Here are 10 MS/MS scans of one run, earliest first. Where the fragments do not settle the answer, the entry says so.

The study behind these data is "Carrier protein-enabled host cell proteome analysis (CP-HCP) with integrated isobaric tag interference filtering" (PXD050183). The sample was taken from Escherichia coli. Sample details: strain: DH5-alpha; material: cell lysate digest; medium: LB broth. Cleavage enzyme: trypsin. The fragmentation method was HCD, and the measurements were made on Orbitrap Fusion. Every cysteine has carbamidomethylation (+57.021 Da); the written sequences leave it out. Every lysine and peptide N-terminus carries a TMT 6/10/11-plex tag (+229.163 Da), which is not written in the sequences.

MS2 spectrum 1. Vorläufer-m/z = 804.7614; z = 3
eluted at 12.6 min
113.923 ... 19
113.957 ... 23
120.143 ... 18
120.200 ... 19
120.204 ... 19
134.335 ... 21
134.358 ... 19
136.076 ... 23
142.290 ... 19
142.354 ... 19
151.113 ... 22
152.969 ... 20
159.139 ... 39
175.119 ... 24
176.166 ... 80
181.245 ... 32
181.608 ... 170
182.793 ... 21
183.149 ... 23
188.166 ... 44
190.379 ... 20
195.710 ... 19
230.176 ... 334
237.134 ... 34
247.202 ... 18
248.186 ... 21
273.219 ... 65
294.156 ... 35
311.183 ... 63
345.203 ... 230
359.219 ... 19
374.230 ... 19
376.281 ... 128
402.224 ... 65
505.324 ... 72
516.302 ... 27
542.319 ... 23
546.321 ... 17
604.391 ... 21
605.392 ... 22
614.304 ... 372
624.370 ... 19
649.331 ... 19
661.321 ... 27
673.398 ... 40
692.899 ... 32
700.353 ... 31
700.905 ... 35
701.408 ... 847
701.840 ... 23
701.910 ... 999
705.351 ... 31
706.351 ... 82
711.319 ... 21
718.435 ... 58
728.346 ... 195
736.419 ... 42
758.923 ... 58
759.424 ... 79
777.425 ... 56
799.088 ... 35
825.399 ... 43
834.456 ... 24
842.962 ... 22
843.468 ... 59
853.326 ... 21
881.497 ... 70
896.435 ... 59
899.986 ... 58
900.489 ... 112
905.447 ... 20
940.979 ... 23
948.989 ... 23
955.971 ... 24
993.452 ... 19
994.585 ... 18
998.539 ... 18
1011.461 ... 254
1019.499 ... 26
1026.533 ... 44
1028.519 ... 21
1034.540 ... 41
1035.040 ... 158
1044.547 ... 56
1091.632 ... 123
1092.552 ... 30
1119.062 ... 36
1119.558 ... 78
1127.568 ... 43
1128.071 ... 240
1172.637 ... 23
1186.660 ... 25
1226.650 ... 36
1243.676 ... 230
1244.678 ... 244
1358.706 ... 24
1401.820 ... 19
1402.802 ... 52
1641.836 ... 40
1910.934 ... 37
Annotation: 376.281: y1 +K, 505.324: y2 +E, 604.391: y3 +V, 718.435: y4 +N, 881.497: y5 +Y, 994.585: y6 +L, 1091.632: y7 +P, 546.321: y7^2, 624.370: y8^2 +R, 1401.820: y10 +GP, 701.408: y10^2, 758.923: y11^2 +N[Deamidated], 842.962: y13^2 +PA, 899.986: y14^2 +N, 1034.540: y17^2 +GPD, 345.203: b1 +D, 402.224: b2 +G, 614.304: b4 +PD, 728.346: b5 +N, 825.399: b6 +P, 896.435: b7 +A, 1011.461: b8 +N[Deamidated], 661.321: b11^2 +GPR, 692.899: y10-NH3^2, 834.456: y13-NH3^2, 948.989: y15-NH3^2, 711.319: b5-NH3, 993.452: b8-H2O, 374.230: a2, 700.353: a5, 799.088: p-NH3^3, 311.183: internal-GPR, 136.076: imm(Y), 701.910: y10^2 13C, 759.424: y11^2 13C, 900.489: y14^2 13C
Possible identities:
1) DGPDNPAN[Deamidated]GPRPLYNVEK - 0.99

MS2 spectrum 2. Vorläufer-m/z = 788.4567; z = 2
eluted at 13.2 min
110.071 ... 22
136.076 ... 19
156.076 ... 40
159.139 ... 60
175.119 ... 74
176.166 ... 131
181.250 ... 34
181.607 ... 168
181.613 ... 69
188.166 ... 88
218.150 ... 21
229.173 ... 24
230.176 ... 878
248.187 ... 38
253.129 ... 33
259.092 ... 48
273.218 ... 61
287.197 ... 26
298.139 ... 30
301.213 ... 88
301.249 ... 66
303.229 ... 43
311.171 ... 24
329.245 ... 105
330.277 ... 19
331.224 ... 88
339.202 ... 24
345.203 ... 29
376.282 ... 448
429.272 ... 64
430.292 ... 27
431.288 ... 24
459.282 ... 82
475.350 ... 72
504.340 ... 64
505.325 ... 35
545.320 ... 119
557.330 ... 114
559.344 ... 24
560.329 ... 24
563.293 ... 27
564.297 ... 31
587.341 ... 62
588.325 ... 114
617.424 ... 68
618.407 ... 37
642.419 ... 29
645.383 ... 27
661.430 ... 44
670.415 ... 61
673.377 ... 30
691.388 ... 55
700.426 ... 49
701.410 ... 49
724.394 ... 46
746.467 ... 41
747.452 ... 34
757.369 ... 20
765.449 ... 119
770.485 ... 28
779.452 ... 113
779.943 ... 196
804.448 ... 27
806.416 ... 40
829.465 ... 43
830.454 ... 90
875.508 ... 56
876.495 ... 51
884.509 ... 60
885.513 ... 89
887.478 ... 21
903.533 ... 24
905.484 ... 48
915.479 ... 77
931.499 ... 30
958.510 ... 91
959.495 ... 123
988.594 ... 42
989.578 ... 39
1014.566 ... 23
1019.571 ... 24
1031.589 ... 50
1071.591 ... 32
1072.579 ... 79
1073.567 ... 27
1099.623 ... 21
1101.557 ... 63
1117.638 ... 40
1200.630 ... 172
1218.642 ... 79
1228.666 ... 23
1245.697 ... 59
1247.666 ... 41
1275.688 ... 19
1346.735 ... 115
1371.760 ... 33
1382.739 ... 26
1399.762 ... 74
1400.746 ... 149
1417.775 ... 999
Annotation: 376.282: y1 +K, 504.340: y2 +Q, 617.424: y3 +L, 746.467: y4 +E, 875.508: y5 +E, 988.594: y6 +I, 1117.638: y7 +Q[Deamidated], 1245.697: y8 +Q, 331.224: b1 +T, 459.282: b2 +Q, 588.325: b3 +Q[Deamidated], 701.410: b4 +I, 830.454: b5 +E, 959.495: b6 +E, 1072.579: b7 +L, 1200.630: b8 +Q, 1099.623: y7-H2O, 1228.666: y8-NH3, 303.229: a1, 431.288: a2, 560.329: a3, 931.499: a6, 779.452: p-H2O^2, 779.943: p-NH3^2
Possible identities:
1) TQQ[Deamidated]IEELQK - 0.95

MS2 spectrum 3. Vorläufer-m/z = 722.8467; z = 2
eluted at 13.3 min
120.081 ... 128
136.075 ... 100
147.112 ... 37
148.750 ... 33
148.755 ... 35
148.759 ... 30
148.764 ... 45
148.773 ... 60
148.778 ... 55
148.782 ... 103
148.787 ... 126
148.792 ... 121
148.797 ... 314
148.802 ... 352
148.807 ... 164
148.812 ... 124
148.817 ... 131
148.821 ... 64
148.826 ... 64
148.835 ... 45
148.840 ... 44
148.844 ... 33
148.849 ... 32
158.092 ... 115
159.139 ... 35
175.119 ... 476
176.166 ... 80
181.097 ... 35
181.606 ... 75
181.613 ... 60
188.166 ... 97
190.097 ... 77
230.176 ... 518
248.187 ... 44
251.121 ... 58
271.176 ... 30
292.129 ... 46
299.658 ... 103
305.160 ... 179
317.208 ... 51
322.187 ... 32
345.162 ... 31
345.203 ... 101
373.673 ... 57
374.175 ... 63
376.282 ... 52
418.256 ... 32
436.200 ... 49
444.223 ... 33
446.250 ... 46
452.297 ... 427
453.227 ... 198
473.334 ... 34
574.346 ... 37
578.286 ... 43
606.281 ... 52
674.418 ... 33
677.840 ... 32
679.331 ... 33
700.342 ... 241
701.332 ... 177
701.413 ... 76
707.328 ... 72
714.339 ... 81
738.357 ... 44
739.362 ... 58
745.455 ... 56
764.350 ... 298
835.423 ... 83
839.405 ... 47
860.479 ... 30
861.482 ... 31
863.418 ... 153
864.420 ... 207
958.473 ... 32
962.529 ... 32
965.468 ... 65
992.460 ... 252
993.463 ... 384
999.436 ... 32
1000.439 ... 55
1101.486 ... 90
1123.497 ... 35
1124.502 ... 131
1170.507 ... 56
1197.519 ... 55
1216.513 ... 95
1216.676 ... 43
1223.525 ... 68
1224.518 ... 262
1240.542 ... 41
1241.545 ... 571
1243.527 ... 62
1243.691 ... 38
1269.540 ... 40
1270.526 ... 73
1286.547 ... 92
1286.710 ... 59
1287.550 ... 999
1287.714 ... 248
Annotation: 175.119: y1 +R, 322.187: y2 +F, 453.227: y3 +M, 738.357: y6 +GVE, 839.405: y7 +T, 999.436: y8 +C, 345.203: b1 +S[Formyl], 446.250: b2 +T, 606.281: b3 +C, 707.328: b4 +T, 764.350: b5 +G, 863.418: b6 +V, 992.460: b7 +E, 1123.497: b8 +M, 158.092: y1-NH3, 305.160: y2-NH3, 436.200: y3-NH3, 317.208: a1, 418.256: a2, 578.286: a3, 679.331: a4, 835.423: a6, 714.339: p-NH3^2, 120.081: imm(F)
Possible identities:
1) S[Formyl]TCTGVEMFR - 0.55
2) ST[Formyl]CTGVEMFR - 0.35
The fragments leave the site open.

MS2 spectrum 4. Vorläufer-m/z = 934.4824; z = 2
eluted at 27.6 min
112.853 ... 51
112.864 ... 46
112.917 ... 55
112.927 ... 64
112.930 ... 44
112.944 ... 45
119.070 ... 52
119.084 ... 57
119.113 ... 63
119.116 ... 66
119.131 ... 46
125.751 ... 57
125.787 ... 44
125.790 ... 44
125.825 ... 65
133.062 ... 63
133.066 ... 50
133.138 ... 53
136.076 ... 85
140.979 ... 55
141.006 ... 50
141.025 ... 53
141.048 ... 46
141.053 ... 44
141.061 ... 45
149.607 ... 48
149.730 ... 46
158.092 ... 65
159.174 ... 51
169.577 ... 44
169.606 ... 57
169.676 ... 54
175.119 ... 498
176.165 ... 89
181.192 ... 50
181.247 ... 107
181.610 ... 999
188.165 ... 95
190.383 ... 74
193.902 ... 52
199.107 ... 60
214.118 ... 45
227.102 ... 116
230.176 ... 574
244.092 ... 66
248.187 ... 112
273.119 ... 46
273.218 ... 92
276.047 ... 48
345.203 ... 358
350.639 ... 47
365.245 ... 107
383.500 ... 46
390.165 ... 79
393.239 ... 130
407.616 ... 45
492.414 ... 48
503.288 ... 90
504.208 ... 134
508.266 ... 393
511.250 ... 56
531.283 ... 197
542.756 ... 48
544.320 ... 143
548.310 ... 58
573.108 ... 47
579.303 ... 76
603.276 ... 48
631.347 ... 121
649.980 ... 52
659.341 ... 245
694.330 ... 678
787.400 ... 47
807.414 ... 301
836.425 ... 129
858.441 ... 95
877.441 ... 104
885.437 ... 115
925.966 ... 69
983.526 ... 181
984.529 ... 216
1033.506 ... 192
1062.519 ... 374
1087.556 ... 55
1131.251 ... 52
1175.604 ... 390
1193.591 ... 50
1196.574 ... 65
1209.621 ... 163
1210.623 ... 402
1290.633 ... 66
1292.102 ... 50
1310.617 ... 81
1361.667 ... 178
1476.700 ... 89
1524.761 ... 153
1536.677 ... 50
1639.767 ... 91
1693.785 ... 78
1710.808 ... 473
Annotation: 175.119: y1 +R, 544.320: y5, 787.400: y7 +NE, 983.526: y9 +PV, 1209.621: y11 +PE, 345.203: b1 +D, 531.283: b2 +W, 659.341: b3 +Q, 885.437: b5 +PE, 158.092: y1-NH3, 503.288: a2, 631.347: a3, 925.966: p-NH3^2, 984.529: y9 13C
Possible identities:
1) DWQPEPVNEALNAR - 0.99

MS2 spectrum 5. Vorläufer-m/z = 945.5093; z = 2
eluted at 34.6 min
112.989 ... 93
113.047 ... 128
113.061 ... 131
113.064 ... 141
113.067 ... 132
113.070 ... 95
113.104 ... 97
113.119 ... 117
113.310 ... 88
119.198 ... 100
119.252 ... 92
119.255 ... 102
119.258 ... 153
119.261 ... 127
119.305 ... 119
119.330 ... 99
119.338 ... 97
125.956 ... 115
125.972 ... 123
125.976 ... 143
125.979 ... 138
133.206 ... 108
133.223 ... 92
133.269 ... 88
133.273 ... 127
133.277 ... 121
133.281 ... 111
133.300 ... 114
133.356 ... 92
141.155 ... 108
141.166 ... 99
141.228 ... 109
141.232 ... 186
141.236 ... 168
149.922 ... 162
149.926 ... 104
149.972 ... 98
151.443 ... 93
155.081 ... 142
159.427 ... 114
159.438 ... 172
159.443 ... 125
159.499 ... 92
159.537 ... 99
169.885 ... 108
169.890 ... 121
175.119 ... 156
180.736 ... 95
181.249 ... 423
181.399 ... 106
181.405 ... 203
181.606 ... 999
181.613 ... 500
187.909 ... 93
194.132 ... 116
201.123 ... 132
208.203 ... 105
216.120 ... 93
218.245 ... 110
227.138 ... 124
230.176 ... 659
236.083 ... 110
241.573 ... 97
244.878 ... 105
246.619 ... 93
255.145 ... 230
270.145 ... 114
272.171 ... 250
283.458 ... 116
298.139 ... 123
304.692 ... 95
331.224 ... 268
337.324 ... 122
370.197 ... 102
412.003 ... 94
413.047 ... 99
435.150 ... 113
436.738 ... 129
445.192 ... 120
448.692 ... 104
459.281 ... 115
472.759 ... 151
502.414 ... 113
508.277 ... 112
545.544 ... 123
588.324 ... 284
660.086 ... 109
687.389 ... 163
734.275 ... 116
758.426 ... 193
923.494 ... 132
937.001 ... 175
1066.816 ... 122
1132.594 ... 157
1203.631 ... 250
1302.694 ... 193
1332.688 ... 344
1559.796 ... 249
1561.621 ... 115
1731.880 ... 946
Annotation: 175.119: y1 +R, 272.171: y2 +P, 1132.594: y11, 1203.631: y12 +A, 1302.694: y13 +V, 1559.796: y15 +QE, 331.224: b1 +T, 459.281: b2 +Q, 588.324: b3 +E, 687.389: b4 +V, 758.426: b5 +A, 255.145: y2-NH3, 937.001: p-NH3^2
Possible identities:
1) TQEVANAASQ[Deamidated]VAAFPR - 0.40
2) TQEVAN[Deamidated]AASQVAAFPR - 0.10
The fragments leave the site open.

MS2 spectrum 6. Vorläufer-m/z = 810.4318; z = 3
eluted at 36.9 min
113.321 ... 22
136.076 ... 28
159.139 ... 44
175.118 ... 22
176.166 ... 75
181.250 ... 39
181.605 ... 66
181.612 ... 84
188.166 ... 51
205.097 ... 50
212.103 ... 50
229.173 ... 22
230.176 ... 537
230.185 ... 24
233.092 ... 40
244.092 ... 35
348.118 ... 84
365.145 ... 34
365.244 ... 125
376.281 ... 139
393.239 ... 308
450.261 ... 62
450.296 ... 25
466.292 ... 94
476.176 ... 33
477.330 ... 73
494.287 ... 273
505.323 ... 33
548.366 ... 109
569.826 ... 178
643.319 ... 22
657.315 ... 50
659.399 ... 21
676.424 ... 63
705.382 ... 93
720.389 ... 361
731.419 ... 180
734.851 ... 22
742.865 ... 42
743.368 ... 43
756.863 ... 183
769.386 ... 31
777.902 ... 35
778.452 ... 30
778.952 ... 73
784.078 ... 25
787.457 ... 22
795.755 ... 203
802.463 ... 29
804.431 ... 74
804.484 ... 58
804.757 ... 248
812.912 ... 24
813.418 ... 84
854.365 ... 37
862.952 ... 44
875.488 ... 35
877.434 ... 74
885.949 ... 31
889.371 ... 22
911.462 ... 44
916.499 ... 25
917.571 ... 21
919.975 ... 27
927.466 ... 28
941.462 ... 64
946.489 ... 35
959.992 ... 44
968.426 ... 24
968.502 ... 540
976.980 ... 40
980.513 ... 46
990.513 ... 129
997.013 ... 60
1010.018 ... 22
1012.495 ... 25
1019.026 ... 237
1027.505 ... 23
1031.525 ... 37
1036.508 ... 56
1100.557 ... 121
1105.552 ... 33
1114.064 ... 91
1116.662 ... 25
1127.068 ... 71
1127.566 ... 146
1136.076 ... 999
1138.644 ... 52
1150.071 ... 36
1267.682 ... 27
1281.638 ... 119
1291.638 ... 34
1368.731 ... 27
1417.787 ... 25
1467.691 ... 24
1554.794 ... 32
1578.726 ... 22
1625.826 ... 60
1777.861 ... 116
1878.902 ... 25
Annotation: none made
Possible identities: not identified

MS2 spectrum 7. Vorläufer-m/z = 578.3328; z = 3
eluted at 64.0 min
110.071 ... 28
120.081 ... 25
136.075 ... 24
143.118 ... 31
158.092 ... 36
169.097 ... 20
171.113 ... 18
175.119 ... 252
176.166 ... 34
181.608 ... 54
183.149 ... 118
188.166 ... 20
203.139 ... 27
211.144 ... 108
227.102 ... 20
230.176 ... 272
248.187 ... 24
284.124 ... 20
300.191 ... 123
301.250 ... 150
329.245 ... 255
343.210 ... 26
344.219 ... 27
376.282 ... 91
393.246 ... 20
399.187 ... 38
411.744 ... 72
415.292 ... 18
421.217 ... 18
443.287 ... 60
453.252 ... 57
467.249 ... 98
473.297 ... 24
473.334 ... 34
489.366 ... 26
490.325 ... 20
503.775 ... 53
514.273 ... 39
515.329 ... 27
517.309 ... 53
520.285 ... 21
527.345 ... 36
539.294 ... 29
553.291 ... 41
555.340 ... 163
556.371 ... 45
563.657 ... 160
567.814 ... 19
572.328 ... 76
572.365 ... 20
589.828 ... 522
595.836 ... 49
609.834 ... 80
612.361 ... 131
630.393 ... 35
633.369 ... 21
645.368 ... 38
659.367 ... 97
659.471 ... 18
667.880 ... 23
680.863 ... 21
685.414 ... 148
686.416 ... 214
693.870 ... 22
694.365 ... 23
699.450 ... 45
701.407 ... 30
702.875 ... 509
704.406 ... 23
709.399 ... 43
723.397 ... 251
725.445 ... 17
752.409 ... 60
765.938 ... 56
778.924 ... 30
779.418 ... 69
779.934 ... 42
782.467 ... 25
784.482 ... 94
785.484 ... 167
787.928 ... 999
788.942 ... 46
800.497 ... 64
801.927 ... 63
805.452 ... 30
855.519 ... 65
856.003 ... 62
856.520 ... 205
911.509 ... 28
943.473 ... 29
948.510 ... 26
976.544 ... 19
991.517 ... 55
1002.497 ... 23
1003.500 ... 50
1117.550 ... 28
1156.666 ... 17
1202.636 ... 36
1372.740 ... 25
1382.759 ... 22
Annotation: 175.119: y1 +R, 515.329: y4 +VQI, 699.450: y6 +AI, 800.497: y7 +T, 589.828: y11^2, 702.875: y13^2 +PE, 612.361: b4, 725.445: b5 +I, 782.467: b6 +G, 158.092: y1-NH3, 991.517: y9-NH3, 693.870: y13-H2O^2, 694.365: y13-NH3^2, 572.328: p-H2O^3, 284.124: internal-PEG
Possible identities:
1) VPEGIGETAIVQIR and a sodium ion in place of a proton (+21.982 Da), position not fixed by the fragments - 0.90

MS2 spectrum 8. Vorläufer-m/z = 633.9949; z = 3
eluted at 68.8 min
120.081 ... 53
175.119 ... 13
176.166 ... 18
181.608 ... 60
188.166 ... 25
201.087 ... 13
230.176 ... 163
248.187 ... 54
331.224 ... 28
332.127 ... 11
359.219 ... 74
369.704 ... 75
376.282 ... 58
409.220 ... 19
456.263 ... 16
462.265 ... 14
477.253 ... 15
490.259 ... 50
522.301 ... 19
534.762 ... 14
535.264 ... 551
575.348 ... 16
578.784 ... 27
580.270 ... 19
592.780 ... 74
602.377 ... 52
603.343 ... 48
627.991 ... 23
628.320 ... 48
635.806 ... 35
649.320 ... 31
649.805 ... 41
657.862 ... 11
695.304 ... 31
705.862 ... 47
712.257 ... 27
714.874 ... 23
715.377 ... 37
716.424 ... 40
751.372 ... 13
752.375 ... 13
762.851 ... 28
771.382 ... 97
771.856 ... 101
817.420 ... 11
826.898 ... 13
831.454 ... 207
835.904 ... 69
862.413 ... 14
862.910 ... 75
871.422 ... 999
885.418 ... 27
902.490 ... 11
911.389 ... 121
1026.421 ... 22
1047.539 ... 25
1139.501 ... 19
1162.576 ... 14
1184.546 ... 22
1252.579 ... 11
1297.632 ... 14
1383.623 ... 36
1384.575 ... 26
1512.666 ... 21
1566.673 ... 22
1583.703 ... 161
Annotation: none made
Possible identities: no reliable match

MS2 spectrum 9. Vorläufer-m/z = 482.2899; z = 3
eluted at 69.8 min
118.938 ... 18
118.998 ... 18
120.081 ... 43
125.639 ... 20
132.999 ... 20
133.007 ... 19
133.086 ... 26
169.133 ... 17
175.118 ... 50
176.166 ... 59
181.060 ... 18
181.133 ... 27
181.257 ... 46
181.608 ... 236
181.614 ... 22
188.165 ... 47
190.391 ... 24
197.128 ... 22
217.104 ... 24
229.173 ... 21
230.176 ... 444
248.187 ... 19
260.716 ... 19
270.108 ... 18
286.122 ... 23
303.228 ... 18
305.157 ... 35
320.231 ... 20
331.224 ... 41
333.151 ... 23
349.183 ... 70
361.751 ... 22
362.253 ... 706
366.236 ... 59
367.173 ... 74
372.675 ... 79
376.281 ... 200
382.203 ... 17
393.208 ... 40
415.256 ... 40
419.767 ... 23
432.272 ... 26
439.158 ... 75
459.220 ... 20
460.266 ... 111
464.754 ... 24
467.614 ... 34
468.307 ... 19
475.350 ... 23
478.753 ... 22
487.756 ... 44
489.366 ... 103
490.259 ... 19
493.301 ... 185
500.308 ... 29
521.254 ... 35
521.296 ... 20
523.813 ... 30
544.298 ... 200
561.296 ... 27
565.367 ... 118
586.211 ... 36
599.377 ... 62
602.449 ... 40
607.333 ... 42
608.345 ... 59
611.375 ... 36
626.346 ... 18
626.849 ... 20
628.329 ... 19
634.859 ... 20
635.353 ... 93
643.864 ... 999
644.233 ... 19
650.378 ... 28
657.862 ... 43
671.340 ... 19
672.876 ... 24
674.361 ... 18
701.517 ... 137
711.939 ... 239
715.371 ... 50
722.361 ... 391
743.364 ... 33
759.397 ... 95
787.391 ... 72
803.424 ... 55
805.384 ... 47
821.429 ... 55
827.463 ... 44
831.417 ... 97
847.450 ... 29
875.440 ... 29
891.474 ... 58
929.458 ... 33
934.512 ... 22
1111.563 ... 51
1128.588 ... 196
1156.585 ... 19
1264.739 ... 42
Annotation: 376.281: y1 +K, 489.366: y2 +L, 602.449: y3 +I, 701.517: y4 +V, 419.767: y5^2 +D[Cation:Na], 493.301: y6^2 +F, 331.224: b1 +T, 460.266: b2 +E, 607.333: b3 +F, 303.228: a1, 432.272: a2, 120.081: imm(F)
Possible identities:
1) TEFDVILK with a sodium ion in place of a proton (+21.982 Da) (unlocalised) - 0.40

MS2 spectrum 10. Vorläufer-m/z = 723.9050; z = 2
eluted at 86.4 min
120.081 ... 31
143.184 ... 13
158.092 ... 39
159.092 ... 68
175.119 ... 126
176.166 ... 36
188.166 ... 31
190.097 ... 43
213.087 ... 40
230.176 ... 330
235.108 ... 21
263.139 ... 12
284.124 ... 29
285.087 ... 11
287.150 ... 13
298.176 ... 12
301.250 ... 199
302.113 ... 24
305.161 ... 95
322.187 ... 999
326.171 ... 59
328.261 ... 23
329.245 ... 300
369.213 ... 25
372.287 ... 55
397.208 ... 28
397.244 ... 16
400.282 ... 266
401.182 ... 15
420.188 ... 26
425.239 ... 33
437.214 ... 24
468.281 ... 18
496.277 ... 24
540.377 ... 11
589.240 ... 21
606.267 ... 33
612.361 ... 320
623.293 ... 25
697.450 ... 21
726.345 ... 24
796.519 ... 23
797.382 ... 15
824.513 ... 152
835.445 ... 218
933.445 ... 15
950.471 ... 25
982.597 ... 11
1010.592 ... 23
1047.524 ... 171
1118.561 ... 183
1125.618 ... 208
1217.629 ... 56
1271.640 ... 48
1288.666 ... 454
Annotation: 175.119: y1 +R, 322.187: y2 +F, 437.214: y3 +D, 623.293: y4 +W, 835.445: y6 +IV, 950.471: y7 +D, 1047.524: y8 +P, 1118.561: y9 +A, 612.361: b4, 824.513: b6 +IV, 1010.592: b7 +W, 1125.618: b8 +D, 158.092: y1-NH3, 305.161: y2-NH3, 420.188: y3-NH3, 606.267: y4-NH3, 933.445: y7-NH3, 982.597: a7, 213.087: internal-PD, 284.124: internal-APD, 302.113: internal-WD, 326.171: internal-PDI, 397.208: internal-APDI, 401.182: internal-VWD, 425.239: internal-PDIV, 726.345: internal-PDIVWD, 120.081: imm(F), 159.092: imm(W)
Possible identities:
1) VAPDIVWDFR - 0.99